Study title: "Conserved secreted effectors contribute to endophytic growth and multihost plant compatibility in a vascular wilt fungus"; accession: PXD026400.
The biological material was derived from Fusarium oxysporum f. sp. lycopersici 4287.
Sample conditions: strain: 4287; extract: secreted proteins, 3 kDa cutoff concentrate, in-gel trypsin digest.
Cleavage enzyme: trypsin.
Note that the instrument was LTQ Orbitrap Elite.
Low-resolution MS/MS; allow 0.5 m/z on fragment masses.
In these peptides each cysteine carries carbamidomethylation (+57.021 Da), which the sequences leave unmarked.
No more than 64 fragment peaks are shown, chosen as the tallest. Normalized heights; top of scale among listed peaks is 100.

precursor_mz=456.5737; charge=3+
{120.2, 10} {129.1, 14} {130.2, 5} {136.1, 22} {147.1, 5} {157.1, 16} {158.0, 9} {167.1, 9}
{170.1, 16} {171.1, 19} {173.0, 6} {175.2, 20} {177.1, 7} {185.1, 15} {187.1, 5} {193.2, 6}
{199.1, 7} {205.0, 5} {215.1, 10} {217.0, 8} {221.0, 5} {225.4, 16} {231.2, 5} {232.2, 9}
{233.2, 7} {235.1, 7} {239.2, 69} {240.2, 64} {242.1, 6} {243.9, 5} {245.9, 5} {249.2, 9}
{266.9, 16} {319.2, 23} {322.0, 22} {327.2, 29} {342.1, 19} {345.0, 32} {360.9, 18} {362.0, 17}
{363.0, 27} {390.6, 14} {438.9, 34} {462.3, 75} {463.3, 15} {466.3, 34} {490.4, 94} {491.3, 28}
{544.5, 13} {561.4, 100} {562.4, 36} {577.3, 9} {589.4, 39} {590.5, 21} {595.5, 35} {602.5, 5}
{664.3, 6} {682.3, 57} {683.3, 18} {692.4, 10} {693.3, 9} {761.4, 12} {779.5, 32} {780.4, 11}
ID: RLGYVPSEFSGR
Match confidence: 0.99
Close rivals: none
Elemental formula: C61H94N18O18; Cleavages seen: 9 of 11; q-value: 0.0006; Protein's organism: Fusarium oxysporum; Precursor neutral mass: 1366.699 Da; Residues the ladder does not order: R1-G3
Assignments:
{120.2, 10} [imm(F)] {129.1, 14} [a1] {130.2, 5} [?] {136.1, 22} [imm(Y)] {147.1, 5} [?] {157.1, 16} [?] {158.0, 9} [?] {167.1, 9} [?]
{170.1, 16} [?] {171.1, 19} [?] {173.0, 6} [?] {175.2, 20} [y1] {177.1, 7} [?] {185.1, 15} [?] {187.1, 5} [?] {193.2, 6} [?]
{199.1, 7} [?] {205.0, 5} [?] {215.1, 10} [?] {217.0, 8} [?] {221.0, 5} [?] {225.4, 16} [?] {231.2, 5} [?] {232.2, 9} [y2]
{233.2, 7} [?] {235.1, 7} [?] {239.2, 69} [?] {240.2, 64} [?] {242.1, 6} [?] {243.9, 5} [?] {245.9, 5} [b4(2+)] {249.2, 9} [?]
{266.9, 16} [?] {319.2, 23} [y3] {322.0, 22} [?] {327.2, 29} [b3] {342.1, 19} [?] {345.0, 32} [?] {360.9, 18} [?] {362.0, 17} [?]
{363.0, 27} [?] {390.6, 14} [y7(2+)] {438.9, 34} [?] {462.3, 75} [?] {463.3, 15} [?] {466.3, 34} [y4] {490.4, 94} [b4] {491.3, 28} [b4+i]
{544.5, 13} [?] {561.4, 100} [?] {562.4, 36} [?] {577.3, 9} [y5-18] {589.4, 39} [b5] {590.5, 21} [?] {595.5, 35} [y5] {602.5, 5} [?]
{664.3, 6} [?] {682.3, 57} [y6] {683.3, 18} [y6+i] {692.4, 10} [?] {693.3, 9} [?] {761.4, 12} [y7-18] {779.5, 32} [y7] {780.4, 11} [y7+i]